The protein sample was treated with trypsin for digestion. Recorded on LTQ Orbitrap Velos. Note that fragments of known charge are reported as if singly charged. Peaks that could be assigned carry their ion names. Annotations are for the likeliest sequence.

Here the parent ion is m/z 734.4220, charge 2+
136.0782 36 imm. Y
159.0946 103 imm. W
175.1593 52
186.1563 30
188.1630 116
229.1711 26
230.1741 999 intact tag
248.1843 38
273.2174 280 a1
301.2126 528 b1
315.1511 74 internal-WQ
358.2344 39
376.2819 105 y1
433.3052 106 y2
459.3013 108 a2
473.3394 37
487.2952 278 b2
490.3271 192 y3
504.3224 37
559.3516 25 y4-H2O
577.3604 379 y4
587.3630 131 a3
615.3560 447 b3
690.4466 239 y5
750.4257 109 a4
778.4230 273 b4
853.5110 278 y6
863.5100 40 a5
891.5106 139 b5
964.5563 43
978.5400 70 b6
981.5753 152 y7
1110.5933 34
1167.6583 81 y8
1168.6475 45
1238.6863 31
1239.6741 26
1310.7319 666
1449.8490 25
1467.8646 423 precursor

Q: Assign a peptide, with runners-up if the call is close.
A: [+229.1629]-AWQYLSGGK[+229.1629]
Est. probability: 0.99
Alternative assignments: none